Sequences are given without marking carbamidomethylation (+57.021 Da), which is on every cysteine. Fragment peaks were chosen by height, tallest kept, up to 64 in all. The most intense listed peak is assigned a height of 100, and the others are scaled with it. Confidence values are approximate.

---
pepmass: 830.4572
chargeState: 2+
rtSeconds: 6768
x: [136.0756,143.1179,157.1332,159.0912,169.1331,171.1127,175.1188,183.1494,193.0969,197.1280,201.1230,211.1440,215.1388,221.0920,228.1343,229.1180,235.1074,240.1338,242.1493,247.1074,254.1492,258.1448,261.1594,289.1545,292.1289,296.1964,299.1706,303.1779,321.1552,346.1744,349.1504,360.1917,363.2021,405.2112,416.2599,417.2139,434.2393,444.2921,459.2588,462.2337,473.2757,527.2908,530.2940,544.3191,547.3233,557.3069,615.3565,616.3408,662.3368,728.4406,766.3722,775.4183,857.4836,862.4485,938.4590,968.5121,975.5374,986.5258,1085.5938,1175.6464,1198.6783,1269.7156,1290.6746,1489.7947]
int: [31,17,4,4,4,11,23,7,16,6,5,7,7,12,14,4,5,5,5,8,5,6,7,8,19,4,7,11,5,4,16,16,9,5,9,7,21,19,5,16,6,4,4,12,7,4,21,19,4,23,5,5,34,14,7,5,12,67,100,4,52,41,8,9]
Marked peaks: 1085.5938: y10; 986.5258: y9; 1198.6783: y11; 1269.7156: y12; 857.4836: y8; 136.0756: imm(Y); 175.1188: y1; 728.4406: y7; 434.2393: a5; 615.3565: y6; 292.1289: int GYA; 143.1179: a2; 462.2337: b5; 193.0969: int GY-CO; 228.1343: b3; 544.3191: y5; 221.0920: int GY; 171.1127: b2; 303.1779: y3; 1489.7947: y14; 416.2599: y4; 299.1706: int QLG; 968.5121: y9-H2O; 242.1493: int QL; 405.2112: int IGYA; 201.1230: int VE-CO; 235.1074: int YA; 229.1180: int VE; 557.3069: b6-H2O; 527.2908: y5-NH3
Call: GIGYAIVEELAQLGAR [confident, 99%]
Modifications: none; Chemical formula: C74H122N20O23; Precursor error: +0.4 ppm; Share of listed intensity explained: 70%; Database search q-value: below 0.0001; Species: Cajanus cajan; Measured neutral mass: 1658.900 Da

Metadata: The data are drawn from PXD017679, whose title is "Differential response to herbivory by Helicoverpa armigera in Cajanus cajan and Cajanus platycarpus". Species of origin: Cajanus cajan. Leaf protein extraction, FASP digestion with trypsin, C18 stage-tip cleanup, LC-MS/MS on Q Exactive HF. Conditions of this sample: material: leaf. Proteins were subjected to digestion with trypsin. Run on Q Exactive HF.